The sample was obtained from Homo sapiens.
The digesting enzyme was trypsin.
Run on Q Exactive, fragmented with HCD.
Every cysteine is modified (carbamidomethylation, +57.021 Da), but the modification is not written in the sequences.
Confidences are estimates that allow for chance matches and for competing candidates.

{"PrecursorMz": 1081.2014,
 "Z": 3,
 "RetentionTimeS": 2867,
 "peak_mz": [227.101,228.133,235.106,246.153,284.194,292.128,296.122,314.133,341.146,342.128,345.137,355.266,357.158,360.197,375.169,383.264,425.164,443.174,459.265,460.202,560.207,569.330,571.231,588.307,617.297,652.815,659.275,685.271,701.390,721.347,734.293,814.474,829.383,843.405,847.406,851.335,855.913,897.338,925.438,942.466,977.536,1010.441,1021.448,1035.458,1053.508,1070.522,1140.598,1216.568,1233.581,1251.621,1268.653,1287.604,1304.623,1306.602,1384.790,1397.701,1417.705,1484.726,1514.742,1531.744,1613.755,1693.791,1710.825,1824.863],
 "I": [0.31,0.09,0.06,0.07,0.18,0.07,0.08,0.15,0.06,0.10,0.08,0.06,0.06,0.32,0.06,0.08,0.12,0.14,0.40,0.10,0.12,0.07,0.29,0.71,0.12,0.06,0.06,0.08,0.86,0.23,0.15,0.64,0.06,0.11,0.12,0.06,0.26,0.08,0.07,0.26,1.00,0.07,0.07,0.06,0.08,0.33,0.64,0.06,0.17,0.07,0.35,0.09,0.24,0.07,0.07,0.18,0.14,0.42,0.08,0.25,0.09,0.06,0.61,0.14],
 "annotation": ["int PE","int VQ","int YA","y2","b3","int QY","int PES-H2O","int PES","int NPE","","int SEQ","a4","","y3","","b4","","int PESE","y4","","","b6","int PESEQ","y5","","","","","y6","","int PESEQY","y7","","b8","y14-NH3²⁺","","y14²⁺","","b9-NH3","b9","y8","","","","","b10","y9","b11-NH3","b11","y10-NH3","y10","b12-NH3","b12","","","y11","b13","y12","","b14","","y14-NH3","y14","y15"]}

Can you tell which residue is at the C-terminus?
Residue: arginine (R).

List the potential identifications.
LGIVGECNVQYALNPESEQYYIIEVNAR
Probability: 99%

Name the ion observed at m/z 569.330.
m/z 569.330 = b6; the first 6 residues (LGIVGE), charge 1+.

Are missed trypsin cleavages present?
None present.

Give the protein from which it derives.
Multifunctional protein CAD (CAD, P27708), residues 659 to 686.

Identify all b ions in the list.
b3, b4, b6, b8, b9, b10, b11, b12, b13 and b14.